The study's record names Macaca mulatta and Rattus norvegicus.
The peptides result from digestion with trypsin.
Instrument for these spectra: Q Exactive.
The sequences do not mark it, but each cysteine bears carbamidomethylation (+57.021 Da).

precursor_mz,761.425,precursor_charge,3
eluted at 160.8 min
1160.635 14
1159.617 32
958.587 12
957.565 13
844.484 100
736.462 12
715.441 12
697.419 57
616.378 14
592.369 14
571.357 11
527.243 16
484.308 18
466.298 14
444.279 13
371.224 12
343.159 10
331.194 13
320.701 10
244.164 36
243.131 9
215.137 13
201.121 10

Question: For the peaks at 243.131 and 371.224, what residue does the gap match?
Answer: The gap equals 128.093 and corresponds to lysine (K), which has a residue mass of 128.095.

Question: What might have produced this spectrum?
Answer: IEKLPSINDLDSIFGPVLSPK
Reliability: confident, 99%

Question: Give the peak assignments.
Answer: 201.121 [internal SI]; 215.137 [a2]; 243.131 [b2]; 244.164 [y2]; 320.701 [y6^2]; 331.194 [y3]; 343.159 [internal IND]; 371.224 [b3]; 444.279 [y4]; 466.298 [b4-18]; 484.308 [b4]; 527.243 [internal PSIND]; 697.419 [y7]; 844.484 [y8]; 957.565 [y9]; 1159.617 [y11]

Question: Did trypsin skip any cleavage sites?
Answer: The chain stayed uncut after K3, which makes 1.